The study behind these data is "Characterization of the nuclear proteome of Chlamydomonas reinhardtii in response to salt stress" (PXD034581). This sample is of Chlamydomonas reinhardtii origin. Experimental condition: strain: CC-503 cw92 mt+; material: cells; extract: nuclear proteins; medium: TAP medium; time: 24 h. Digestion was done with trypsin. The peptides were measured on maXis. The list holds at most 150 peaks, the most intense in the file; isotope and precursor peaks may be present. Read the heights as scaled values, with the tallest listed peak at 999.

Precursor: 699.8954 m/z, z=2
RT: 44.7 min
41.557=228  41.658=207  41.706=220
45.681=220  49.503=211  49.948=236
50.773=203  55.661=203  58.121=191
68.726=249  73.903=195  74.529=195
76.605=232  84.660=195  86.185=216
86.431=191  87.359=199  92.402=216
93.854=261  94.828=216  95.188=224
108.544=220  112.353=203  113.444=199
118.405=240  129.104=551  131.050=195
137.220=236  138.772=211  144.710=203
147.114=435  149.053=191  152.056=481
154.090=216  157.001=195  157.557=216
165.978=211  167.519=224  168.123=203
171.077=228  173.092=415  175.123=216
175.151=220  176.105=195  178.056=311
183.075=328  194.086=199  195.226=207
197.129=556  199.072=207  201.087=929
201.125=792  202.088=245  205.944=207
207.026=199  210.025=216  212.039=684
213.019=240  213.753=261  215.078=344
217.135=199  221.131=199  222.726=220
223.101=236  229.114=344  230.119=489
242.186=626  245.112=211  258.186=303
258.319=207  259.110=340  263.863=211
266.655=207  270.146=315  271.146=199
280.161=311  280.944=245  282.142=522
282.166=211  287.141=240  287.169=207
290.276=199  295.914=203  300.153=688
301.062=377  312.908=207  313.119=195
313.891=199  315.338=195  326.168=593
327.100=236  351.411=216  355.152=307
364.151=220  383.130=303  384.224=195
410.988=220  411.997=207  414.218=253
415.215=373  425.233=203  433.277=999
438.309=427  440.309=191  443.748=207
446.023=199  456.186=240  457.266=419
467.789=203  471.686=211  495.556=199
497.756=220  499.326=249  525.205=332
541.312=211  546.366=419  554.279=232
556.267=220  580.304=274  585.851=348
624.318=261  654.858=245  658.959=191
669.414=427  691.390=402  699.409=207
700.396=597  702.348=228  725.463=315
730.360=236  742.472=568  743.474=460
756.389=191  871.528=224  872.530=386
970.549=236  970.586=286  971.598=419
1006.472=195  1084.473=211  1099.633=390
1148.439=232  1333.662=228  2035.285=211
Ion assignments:
147.114,y1 +K
433.277,y4 +KGT
546.366,y5 +L
742.472,y7 +PV
871.528,y8 +E
970.586,y9 +V
1099.633,y10 +E
201.087,b2 +EA
300.153,b3 +V
287.169,y3-H2O
725.463,y7-NH3
541.312,y10-H2O 2+
183.075,b2-H2O
282.142,b3-H2O
173.092,a2
691.390,precursor-NH3 2+
438.309,int(PVLK)
202.088,b2 M+1
743.474,y7 M+1
Proposed peptide: EAVEVEPVLKGTK
Confidence: firm
Alternatives: n/a
PTMs: none
Calculated monoisotopic mass: 1397.7766 Da
Mass error: -0.2 ppm
Bond coverage: 8 of 12
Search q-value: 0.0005
From protein: 38 kDa ribosome-associated protein (Rap38, Q6Y682)
Location: 146-158
Organism: Chlamydomonas reinhardtii
Precursor neutral mass: 1397.776 Da